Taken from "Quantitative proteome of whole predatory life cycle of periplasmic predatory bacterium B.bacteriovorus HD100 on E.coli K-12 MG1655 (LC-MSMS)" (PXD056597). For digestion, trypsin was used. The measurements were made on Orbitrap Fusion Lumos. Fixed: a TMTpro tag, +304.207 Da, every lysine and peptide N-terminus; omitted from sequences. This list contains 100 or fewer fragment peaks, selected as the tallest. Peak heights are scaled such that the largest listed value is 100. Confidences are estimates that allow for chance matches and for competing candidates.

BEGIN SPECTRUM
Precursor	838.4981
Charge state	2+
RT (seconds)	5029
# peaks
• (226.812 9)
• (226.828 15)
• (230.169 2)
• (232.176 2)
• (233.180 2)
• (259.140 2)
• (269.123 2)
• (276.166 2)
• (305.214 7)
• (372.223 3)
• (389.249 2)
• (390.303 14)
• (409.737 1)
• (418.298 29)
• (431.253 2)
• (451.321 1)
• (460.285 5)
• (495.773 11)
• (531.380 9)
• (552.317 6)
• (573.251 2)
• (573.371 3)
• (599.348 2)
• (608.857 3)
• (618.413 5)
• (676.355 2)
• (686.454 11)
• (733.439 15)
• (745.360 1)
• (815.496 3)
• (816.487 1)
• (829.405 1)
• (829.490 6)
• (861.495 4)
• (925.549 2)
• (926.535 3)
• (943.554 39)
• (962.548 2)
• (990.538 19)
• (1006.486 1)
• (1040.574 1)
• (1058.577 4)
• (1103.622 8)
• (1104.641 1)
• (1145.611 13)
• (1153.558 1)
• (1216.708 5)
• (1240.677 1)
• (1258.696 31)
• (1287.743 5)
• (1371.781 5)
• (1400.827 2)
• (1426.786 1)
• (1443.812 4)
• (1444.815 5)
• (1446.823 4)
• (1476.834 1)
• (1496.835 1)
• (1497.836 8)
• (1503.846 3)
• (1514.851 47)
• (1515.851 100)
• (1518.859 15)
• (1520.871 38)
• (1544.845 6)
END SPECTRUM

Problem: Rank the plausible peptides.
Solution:
#1 ILSDQEILAITR (prob. 0.99)

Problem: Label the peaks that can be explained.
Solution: y2-NH3 259.140; y2 276.166; intact tag 305.214; y3-NH3 372.223; y3 389.249; a1 390.303; b1 418.298; y4 460.285; b2 531.380; y5 573.371; b3 618.413; y6 686.454; b4 733.439; y7 815.496; p-H2O 2+ 829.490; b5 861.495; y8-H2O 925.549; y8-NH3 926.535; y8 943.554; a6 962.548; b6 990.538; y9-H2O 1040.574; y9 1058.577; b7 1103.622; y10 1145.611; b8 1216.708; y11-H2O 1240.677; y11 1258.696; b9 1287.743; b10 1400.827